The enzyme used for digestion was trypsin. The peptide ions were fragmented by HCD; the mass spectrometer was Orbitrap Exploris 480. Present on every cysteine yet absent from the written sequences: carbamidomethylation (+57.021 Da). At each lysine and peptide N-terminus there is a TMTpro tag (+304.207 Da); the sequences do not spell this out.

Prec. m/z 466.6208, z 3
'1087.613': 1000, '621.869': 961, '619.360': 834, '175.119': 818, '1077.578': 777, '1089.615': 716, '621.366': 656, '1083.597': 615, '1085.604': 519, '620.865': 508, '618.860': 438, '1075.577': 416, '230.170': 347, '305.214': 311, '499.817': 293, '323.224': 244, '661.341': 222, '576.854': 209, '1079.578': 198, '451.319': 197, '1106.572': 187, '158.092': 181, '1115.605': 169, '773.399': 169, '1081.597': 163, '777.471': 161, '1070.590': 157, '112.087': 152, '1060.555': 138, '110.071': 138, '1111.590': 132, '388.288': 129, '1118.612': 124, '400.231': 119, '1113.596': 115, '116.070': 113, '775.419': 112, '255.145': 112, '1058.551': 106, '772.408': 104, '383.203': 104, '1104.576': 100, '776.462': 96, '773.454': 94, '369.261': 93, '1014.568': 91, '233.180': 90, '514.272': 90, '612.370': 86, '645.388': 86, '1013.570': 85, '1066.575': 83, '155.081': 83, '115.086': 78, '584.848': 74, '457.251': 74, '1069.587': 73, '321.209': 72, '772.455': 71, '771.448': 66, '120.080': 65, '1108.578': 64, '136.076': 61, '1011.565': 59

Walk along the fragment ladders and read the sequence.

The precursor's neutral mass is 1396.841 Da, given m/z 466.6208 and charge 3+.

Series: y; read from: C-terminus; start: water plus a proton (19.018):
y1 175.119: +156.101 = R
y 400.231: +225.112 = a gap that fits P + Q (order open)
y 457.251: +57.020 = G
y 514.272: +57.021 = G
y 661.341: +147.069 = F
Subtracting the last y ion from MH+: 736.51 = K(+304.21) with the terminal +304.21

So far the sequence reads KFGG(225.112 Da)R, with masses in place of the unread parts.

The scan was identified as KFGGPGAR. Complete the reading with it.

PGA weighs 225.111, for the gap of 225.112.
Peptide mass: 1396.844 Da (calculated).

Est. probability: 0.99
Identified fragments:
- 112.087: imm(R-NH3)
- 120.080: imm(F)
- 158.092: y1-NH3
- 175.119: y1
- 305.214: tag ion
- 369.261: b1^2
- 383.203: y4-NH3
- 400.231: y4
- 457.251: y5
- 499.817: b4^2
- 514.272: y6
- 576.854: b6^2
- 612.370: b7^2
- 661.341: y7